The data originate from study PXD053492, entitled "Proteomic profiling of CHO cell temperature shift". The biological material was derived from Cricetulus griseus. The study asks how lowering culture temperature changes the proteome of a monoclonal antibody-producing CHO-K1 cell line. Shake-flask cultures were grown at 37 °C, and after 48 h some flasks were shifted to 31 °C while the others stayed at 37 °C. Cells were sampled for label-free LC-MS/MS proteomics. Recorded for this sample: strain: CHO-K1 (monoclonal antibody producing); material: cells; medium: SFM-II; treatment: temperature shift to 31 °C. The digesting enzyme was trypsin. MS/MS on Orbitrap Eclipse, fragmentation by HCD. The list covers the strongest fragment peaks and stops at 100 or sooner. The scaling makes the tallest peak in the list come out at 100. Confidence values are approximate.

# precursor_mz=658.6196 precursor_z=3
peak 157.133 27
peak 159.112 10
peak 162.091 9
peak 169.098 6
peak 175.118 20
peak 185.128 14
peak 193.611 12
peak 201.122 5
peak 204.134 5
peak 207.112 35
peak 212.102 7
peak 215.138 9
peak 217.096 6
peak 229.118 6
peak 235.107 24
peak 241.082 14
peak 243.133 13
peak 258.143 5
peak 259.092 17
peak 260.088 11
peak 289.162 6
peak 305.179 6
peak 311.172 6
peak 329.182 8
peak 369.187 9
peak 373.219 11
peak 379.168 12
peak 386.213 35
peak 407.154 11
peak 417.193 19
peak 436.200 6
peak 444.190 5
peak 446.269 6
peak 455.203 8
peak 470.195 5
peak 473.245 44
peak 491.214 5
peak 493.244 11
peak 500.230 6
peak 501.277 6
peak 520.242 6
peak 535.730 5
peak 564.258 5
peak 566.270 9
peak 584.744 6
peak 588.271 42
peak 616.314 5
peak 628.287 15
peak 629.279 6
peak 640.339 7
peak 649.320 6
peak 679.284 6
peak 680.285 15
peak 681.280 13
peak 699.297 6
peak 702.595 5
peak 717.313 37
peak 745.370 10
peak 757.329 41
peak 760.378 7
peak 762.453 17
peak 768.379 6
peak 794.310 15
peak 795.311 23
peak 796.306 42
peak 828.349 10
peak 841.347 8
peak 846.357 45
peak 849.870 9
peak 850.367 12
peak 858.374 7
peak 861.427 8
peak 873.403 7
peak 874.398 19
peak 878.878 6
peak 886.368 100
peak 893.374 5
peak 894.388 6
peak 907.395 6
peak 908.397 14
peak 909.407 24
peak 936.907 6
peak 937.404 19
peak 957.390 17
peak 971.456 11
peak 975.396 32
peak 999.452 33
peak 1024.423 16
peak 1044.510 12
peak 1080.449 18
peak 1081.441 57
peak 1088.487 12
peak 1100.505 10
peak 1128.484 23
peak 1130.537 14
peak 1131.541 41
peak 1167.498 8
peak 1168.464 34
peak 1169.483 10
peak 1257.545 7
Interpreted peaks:
  886.368 b7
  846.357 y8
  473.245 y5
  588.271 y6
  757.329 b6
  717.313 y7
  386.213 y4
  999.452 b8
  975.396 y9
  1128.484 b9
  175.118 y1
  417.193 b3
  957.390 y9-H2O
  628.287 b5
  379.168 b6++
  1088.487 y10
  193.611 y4++
  971.456 a8
  1100.505 a9
  828.349 y8-H2O
  369.187 y4-NH3
  858.374 a7
  1257.545 b10
  212.102 internal-PGG
  289.162 y3
  699.297 y7-H2O
  500.230 b8++
  629.279 b10++
Best match: RMEPNEELEEEDSPGGR - 0.99
Modifications: none
Formula: C78H124N24O34S
Theoretical neutral mass: 1972.8432 Da
Bonds covered: 12 of 16
From protein: UPF0696 protein C11orf68 homolog (CUNH11orf68, A0A3L7HYL3)
Position in protein: 41-57
Species: Cricetulus griseus
Neutral mass: 1972.837 Da
Order not shown by the fragments: R1-E3, P4-N5
Looks chimeric with: FSGDLDDQTC[Carbamidomethyl]R (2+), giving b2 235.107, b4 407.154, y3 436.200, b5 520.242, y4 564.258, y5 679.284, y6 794.310, y7 907.395